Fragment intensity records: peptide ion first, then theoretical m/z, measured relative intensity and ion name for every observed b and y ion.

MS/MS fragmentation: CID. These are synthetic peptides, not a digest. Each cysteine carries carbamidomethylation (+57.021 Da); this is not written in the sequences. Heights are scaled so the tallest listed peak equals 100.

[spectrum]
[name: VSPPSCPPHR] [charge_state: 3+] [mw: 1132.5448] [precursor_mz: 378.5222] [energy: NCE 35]
No.;m/z;Relative %;Ion
1;156.593;1;y2(2+)
2;175.119;1;y1
3;187.108;18;b2
4;205.119;1;y3(2+)
5;253.645;1;y4(2+)
6;284.160;1;b3
7;312.178;1;y2
8;381.213;1;b4
9;409.231;1;y3
10;425.703;8;y7(2+)
11;474.229;100;y8(2+)
12;506.283;1;y4
13;517.745;4;y9(2+)
14;628.276;1;b6
15;666.314;1;y5
16;753.346;1;y6
17;850.399;1;y7

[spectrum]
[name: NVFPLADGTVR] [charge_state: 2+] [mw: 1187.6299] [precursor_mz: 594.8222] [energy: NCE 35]
No.;m/z;Relative %;Ion
1;175.119;1;y1
2;214.119;13;b2
3;274.145;1;y5(2+)
4;274.187;1;y2
5;361.187;51;b3
6;366.206;1;y7(2+)
7;375.235;1;y3
8;414.732;6;y8(2+)
9;432.257;3;y4
10;458.240;1;b4
11;488.267;70;y9(2+)
12;537.801;1;y10(2+)
13;547.283;4;y5
14;571.324;1;b5
15;618.321;3;y6
16;642.361;3;b6
17;731.405;2;y7
18;757.388;1;b7
19;814.409;1;b8
20;828.457;100;y8
21;915.457;1;b9
22;975.526;49;y9
23;1014.525;1;b10
24;1074.594;1;y10

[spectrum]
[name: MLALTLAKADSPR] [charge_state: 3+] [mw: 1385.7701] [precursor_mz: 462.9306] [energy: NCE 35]
No.;m/z;Relative %;Ion
1;175.119;1;y1
2;180.106;1;y3(2+)
3;245.132;14;b2
4;272.172;1;y2
5;273.138;1;y5(2+)
6;316.169;4;b3
7;337.185;1;y6(2+)
8;359.204;2;y3
9;372.704;2;y7(2+)
10;421.762;2;b8(2+)
11;429.246;4;y8(2+)
12;429.253;4;b4
13;474.231;1;y4
14;479.769;9;y9(2+)
15;514.794;1;b10(2+)
16;530.301;1;b5
17;536.311;12;y10(2+)
18;545.268;3;y5
19;558.310;1;b11(2+)
20;571.830;100;y11(2+)
21;606.836;1;b12(2+)
22;628.372;32;y12(2+)
23;643.385;1;b6
24;673.363;1;y6
25;714.422;2;b7
26;744.400;1;y7
27;842.517;1;b8
28;913.554;1;b9

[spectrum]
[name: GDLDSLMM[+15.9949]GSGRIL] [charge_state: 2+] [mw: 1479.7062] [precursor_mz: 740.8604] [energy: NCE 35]
No.;m/z;Relative %;Ion
1;245.186;6;y2
2;286.140;2;b3
3;375.202;2;y7(2+)
4;401.167;8;b4
5;401.287;8;y3
6;458.309;16;y4
7;488.199;4;b5
8;497.265;3;y9(2+)
9;545.341;8;y5
10;598.294;4;y11(2+)
11;601.283;16;b6
12;602.362;34;y6
13;618.771;100;b12(2+)
14;654.836;10;y12(2+)
15;675.313;91;b13(2+)
16;712.350;53;y13(2+)
17;732.323;24;b7
18;749.397;10;y7
19;879.359;13;b8
20;880.438;25;y8
21;936.380;5;b9
22;993.522;7;y9
23;1023.412;8;b10
24;1080.434;12;b11
25;1080.554;12;y10
26;1195.581;4;y11
27;1236.535;19;b12
28;1308.665;1;y12
29;1349.619;1;b13

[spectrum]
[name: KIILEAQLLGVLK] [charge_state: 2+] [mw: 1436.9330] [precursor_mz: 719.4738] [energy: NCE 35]
No.;m/z;Relative %;Ion
1;242.186;8;b2
2;260.197;16;y2
3;355.270;18;b3
4;359.265;6;y3
5;416.287;43;y4
6;421.279;3;y8(2+)
7;455.292;1;b8(2+)
8;468.354;23;b4
9;485.800;1;y9(2+)
10;529.371;21;y5
11;540.345;3;b10(2+)
12;589.879;6;b11(2+)
13;597.397;28;b5
14;642.455;22;y6
15;655.426;9;y12(2+)
16;668.434;20;b6
17;770.513;27;y7
18;796.493;12;b7
19;841.551;76;y8
20;909.577;20;b8
21;970.593;89;y9
22;1022.661;40;b9
23;1079.682;15;b10
24;1083.677;90;y10
25;1178.751;34;b11
26;1196.761;100;y11
27;1291.835;18;b12
28;1309.845;39;y12

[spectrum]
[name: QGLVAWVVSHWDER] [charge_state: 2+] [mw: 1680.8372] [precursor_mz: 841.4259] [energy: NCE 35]
No.;m/z;Relative %;Ion
1;299.171;8;b3
2;304.162;65;y2
3;398.240;7;b4
4;419.188;10;y3
5;469.277;25;b5
6;514.251;10;y8(2+)
7;539.296;14;b10(2+)
8;605.268;28;y4
9;607.291;12;y9(2+)
10;632.335;9;b11(2+)
11;642.810;17;y10(2+)
12;655.356;18;b6
13;689.849;13;b12(2+)
14;692.344;35;y11(2+)
15;742.327;72;y5
16;748.886;18;y12(2+)
17;754.370;42;b13(2+)
18;754.425;42;b7
19;777.397;41;y13(2+)
20;829.359;87;y6
21;853.493;10;b8
22;928.427;100;y7
23;940.525;90;b9
24;1027.496;82;y8
25;1077.584;20;b10
26;1213.575;98;y9
27;1263.663;10;b11
28;1284.612;55;y10
29;1378.690;52;b12
30;1383.680;14;y11
31;1496.765;2;y12
32;1507.733;28;b13
33;1553.786;4;y13